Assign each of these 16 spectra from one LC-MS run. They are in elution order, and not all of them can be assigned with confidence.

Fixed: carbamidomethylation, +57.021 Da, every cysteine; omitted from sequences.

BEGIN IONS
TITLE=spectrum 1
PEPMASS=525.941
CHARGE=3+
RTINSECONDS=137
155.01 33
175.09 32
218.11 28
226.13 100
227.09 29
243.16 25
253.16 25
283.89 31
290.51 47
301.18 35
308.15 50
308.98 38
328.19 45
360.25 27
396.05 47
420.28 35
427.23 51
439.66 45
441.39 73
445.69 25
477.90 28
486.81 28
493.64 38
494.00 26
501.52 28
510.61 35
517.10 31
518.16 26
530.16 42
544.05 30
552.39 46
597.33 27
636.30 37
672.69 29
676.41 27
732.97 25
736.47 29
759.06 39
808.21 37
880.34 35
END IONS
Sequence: TGGKEAASGTTPQKSR, probability 90%
Calculated monoisotopic mass: 1574.8012 Da
Matched intensity: 19%
Bonds covered: 5 of 15
Order taken from the database: T1-E5, A7-G9, T10-P12, Q13-S15
Interpreted peaks: y1 175.09; b7++ or y5++ 308.15; y10++ 517.10; b12++ 530.16; b6 544.05; y11++ 552.39; b9 759.06

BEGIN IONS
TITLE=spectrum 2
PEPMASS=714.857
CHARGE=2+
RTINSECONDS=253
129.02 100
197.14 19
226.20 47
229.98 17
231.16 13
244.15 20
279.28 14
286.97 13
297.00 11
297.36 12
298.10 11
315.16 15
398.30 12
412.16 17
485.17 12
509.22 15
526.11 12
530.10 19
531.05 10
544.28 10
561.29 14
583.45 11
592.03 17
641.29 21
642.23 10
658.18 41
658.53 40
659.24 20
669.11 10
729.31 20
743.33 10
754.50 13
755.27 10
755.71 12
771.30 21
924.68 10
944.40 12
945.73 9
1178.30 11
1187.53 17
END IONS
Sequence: unassigned

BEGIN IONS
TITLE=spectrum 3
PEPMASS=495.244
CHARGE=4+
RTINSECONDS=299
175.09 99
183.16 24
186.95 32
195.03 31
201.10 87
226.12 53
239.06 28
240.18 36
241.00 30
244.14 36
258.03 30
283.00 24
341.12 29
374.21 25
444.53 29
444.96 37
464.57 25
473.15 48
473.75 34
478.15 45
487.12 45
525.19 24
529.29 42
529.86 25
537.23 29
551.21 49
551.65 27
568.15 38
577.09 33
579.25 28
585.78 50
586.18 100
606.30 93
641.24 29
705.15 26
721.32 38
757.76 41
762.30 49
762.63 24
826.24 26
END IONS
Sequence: KPTHSQEPQGPEAMERR, probability 98%
Calculated monoisotopic mass: 1976.9487 Da
Matched intensity: 28%
Bonds covered: 7 of 16
Order taken from the database: K1-P2, Q6-E7, P8-Q9, G10-R16
Interpreted peaks: y1 175.09; b2 226.12; y8++ 473.15; b5 551.21; y10++ 586.18; y11-H2O++ 641.24; y13++ 757.76; y14++ 826.24

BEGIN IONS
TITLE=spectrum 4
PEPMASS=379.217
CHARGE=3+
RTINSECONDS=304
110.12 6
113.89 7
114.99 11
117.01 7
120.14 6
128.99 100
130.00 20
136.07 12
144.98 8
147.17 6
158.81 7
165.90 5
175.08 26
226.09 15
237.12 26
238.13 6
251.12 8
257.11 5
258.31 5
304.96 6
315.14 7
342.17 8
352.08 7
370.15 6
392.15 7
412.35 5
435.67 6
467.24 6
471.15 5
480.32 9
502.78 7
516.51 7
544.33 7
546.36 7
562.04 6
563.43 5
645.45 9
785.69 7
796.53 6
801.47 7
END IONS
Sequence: unassigned

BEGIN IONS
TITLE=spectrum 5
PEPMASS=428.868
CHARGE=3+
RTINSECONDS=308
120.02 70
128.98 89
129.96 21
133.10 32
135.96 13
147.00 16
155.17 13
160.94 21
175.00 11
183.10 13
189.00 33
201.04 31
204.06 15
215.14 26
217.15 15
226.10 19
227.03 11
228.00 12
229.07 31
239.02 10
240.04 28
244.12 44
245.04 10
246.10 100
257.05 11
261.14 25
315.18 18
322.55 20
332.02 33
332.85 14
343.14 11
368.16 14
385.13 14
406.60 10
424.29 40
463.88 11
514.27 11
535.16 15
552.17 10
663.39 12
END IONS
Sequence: CISEDQKYGGK, probability 90%
Calculated monoisotopic mass: 1283.5816 Da
Matched intensity: 37%
Bonds covered: 5 of 10
Order taken from the database: C1-Q6
Interpreted peaks: y1-H2O 128.98; a1 133.10; imm Y 135.96; y1 147.00; y2 204.06; a2 246.10; y3 261.14; b3-H2O 343.14; y4 424.29; y5 552.17

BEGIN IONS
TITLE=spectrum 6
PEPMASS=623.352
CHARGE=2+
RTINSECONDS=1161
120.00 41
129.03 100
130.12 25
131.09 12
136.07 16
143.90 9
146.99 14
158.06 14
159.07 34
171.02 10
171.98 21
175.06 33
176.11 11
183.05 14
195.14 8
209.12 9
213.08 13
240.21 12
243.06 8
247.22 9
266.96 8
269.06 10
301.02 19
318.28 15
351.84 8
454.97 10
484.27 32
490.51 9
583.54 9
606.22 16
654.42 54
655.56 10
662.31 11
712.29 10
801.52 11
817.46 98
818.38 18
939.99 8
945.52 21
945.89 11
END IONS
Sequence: NGEKYAVPVLR, probability 99%
Calculated monoisotopic mass: 1244.6877 Da
Matched intensity: 42%
Bonds covered: 6 of 10
Order taken from the database: N1-G2, A6-V7, P8-L10
Interpreted peaks: imm Y 136.07; y1-NH3 158.06; b2 171.98; y1 175.06; b3 301.02; y4 484.27; y6 654.42; y6 isotope 655.56; y7 817.46; y7 isotope 818.38; y8 945.52

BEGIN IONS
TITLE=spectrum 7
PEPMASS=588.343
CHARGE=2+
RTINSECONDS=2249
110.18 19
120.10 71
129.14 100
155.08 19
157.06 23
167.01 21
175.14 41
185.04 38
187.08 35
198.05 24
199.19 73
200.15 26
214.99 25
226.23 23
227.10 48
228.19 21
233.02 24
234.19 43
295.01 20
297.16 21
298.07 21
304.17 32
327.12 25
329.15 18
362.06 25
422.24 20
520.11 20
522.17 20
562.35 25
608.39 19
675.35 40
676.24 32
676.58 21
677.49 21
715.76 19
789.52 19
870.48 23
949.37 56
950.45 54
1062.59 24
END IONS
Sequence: ILATTPSAVFR, probability 80%
Interpreted peaks: imm F 120.10; y1-H2O 157.06; y1 175.14; a2 199.19; b2 227.10; b3 298.07; y2-H2O 304.17; y9 949.37; y10 1062.59

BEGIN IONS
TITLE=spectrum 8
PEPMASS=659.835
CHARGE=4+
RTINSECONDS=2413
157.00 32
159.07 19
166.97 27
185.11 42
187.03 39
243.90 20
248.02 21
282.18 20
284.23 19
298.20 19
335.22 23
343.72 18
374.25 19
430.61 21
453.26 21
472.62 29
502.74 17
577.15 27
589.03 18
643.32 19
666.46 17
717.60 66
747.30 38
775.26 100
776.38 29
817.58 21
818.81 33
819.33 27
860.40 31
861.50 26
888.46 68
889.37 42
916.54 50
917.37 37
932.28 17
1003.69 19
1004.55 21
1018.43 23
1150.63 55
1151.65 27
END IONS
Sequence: SGSDRNSAILSDPSVFSPLNKSETK, probability 90%
Calculated monoisotopic mass: 2635.3089 Da
Matched intensity: 47%
Bonds covered: 8 of 24
Order taken from the database: S1-I9, S11-D12, P13-V15, L19-E23, T24-K25
Interpreted peaks: y2 248.02; y13++ 717.60; b8 or y14++ 775.26; b16++ 817.58; y15++ 818.81; y7 819.33; b9 888.46; b9 isotope 889.37; y8 916.54; y8 isotope 917.37; y9 1003.69; y10 1150.63; y10 isotope 1151.65

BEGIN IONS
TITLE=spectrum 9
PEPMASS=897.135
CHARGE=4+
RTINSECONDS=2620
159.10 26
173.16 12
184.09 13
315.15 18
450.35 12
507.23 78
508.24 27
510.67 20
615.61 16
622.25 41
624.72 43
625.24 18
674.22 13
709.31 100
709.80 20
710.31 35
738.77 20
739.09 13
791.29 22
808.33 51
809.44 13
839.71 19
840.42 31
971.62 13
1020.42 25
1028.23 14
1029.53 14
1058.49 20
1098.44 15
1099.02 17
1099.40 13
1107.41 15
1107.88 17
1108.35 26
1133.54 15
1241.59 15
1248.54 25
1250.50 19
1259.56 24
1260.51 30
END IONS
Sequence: KRSSSEDDDLDVESDFDDASINSYSVSDGSTSR, probability 99%
Calculated monoisotopic mass: 3584.5146 Da
Matched intensity: 66%
Bonds covered: 15 of 32
Order taken from the database: K1-D9, E13-D15, F16-D18, N22-S23, Y24-S25, S30-R33
Interpreted peaks: y4 450.35; y5 507.23; y5 isotope 508.24; b9++ 510.67; y6 622.25; b11++ 624.72; b12++ 674.22; y7 709.31; b19+++ 709.80; b13++ or b20+++ 738.77; y8-NH3 791.29; y8 808.33; y8 isotope 809.44; b15++ 839.71; b9 1020.42; b18++ 1028.23; y10 1058.49; b20-H2O++ 1098.44; b20++ 1107.88; b10 1133.54; y12-H2O 1241.59; b11 1248.54; y12 1259.56

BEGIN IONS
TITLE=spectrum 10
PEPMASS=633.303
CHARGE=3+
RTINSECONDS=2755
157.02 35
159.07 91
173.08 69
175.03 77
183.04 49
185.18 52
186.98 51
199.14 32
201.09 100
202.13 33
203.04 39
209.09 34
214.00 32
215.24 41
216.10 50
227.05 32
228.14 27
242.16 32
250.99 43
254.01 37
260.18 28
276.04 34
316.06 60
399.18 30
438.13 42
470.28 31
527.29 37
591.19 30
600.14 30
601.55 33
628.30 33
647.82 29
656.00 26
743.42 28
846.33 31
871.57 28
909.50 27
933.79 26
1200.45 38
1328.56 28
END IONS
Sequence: no peptide assigned

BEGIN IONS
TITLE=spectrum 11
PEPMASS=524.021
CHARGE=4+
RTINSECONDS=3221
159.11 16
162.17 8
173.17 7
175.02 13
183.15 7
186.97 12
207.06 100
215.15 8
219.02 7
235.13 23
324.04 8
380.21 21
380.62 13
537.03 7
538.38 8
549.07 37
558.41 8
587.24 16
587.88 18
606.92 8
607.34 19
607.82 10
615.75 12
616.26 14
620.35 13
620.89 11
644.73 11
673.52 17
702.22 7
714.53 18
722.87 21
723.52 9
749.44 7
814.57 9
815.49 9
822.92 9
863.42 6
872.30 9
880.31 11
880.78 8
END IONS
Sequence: SFVDAEVDVTRDIVSRER, probability 95%
Calculated monoisotopic mass: 2092.0549 Da
Matched intensity: 51%
Bonds covered: 8 of 17
Order taken from the database: S1-F2, A5-E6, V9-D12, I13-E17
Interpreted peaks: y1 175.02; a2 207.06; b2 235.13; y6++ 380.21; y14+++ 549.07; y10-H2O++ 606.92; y10++ 616.26; y16+++ 620.35; y11++ 673.52; y12++ 722.87; y14++ 822.92; b8 863.42; y15++ 880.31

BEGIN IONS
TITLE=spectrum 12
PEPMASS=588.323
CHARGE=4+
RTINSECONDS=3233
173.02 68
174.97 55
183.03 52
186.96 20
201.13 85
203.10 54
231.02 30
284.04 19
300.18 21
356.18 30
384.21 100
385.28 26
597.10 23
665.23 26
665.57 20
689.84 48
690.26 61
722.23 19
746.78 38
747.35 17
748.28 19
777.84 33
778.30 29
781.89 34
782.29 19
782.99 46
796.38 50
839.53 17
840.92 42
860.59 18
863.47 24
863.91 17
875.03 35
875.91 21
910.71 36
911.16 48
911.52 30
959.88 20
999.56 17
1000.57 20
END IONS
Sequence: unidentified

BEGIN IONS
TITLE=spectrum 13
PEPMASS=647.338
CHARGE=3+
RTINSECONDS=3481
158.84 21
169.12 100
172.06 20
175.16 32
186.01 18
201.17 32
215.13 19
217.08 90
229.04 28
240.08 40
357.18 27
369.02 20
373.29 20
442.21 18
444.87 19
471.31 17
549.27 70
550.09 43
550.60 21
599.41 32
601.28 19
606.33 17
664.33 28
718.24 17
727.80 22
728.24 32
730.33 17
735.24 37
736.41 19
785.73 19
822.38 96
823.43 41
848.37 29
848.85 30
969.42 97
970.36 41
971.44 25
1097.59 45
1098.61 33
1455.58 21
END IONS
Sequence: IMKIDIEKFSADLTCR, probability 99%
Calculated monoisotopic mass: 1938.9907 Da
Matched intensity: 55%
Bonds covered: 11 of 15
Order taken from the database: I1-M2, I6-E7, L13-C15
Interpreted peaks: y1 175.16; a2 217.08; b3 373.29; y4 549.27; b5 601.28; y5 664.33; y6-NH3 718.24; y12++ 728.24; y6 735.24; y6 isotope 736.41; y7 822.38; y7 isotope 823.43; y14++ 848.85; y8 969.42; y8 isotope 970.36; y9 1097.59; y9 isotope 1098.61

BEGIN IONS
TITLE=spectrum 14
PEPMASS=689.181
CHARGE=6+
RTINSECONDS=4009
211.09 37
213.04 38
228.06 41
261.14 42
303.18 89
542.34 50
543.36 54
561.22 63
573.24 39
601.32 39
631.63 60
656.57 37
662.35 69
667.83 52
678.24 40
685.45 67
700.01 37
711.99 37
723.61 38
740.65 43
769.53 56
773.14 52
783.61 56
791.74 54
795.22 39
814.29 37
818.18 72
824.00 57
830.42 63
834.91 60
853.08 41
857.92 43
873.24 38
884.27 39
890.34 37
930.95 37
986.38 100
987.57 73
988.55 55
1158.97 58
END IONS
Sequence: no confident match

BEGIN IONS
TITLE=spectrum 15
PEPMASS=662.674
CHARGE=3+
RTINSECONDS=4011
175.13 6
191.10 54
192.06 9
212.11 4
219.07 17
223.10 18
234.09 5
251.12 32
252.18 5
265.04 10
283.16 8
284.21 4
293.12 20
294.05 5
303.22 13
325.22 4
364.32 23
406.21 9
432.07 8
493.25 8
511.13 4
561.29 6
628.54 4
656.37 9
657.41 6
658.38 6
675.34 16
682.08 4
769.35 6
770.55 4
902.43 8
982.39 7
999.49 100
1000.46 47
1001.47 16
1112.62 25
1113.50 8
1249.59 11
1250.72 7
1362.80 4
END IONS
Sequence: not identified

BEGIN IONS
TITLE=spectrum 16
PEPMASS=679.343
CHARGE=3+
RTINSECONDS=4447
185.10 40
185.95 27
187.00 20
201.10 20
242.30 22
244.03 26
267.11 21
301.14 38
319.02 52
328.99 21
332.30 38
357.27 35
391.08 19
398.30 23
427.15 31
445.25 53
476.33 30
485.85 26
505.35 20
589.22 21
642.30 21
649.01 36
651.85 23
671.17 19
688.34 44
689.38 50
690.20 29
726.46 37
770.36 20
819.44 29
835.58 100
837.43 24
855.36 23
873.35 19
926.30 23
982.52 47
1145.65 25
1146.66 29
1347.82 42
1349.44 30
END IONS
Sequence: SGLCSALTTYFFGADLKGK, probability 90%
Calculated monoisotopic mass: 2035.0085 Da
Matched intensity: 36%
Bonds covered: 8 of 18
Order taken from the database: S1-S5, A6-L7, G13-D15, K17-K19
Interpreted peaks: y3 332.30; y4 445.25; b5 505.35; y7 688.34; b7 689.38; b7 isotope 690.20; y8 835.58; y9 982.52; y10 1145.65; y12 1347.82

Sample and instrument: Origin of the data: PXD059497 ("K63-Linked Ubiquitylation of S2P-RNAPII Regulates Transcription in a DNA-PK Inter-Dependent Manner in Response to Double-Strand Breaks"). Species of origin: Homo sapiens. The study examines which proteins interact with serine-2-phosphorylated RNA polymerase II (Polr2a) after DNA double-strand breaks. U2OS cells were left untreated or treated with neocarzinostatin for 30 minutes or 2 hours. Lysates were immunoprecipitated with an anti-S2P-RNAPII antibody or control IgG and analysed by label-free quantitation. Sample conditions: strain: U2OS; material: cell lysate immunoprecipitate; treatment: neocarzinostatin; time: 2 h; antibody: S2P-RNAPII; extract: immunoprecipitation, on-bead digestion. The proteins had been digested by trypsin. MS instrument: Orbitrap Fusion Lumos | fragmentation: HCD. Fragment m/z values are accurate only to about 0.5.